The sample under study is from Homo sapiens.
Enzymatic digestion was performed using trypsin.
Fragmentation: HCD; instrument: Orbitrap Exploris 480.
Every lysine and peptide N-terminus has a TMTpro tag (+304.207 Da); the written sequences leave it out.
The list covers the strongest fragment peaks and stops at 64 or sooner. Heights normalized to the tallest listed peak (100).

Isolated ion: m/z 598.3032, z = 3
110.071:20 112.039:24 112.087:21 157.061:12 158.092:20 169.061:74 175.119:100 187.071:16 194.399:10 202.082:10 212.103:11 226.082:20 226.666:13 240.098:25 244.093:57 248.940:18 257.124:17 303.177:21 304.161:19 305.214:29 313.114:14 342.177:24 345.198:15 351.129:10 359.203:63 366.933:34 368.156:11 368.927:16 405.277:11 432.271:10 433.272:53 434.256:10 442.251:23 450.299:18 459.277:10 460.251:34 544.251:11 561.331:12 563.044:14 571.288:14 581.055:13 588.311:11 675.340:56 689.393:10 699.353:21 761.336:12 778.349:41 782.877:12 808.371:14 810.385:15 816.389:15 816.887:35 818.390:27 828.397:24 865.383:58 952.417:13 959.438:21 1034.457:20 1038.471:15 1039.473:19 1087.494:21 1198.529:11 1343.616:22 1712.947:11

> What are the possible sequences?
QQQQMEQERQR (very strong, 99%)

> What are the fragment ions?
112.09,imm(R-17)
158.09,y1-17
175.12,y1
303.18,y2
305.21,whole tag
405.28,a1
433.27,b1
442.25,y3-17
459.28,y3
544.25,y8-17(2+)
561.33,b2
689.39,b3
699.35,y5-17
828.40,y6-17
959.44,y7-17
1087.49,y8-17
1343.62,y10-17

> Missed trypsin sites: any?
The enzyme failed to cut after R9, giving a count of 1.

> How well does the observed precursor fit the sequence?
The calculated m/z is 598.3063, so the error is -5.2 ppm.

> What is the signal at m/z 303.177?
m/z 303.177 is y2: the last 2 residues (QR), charge 1+.

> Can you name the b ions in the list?
b1, b2 and b3.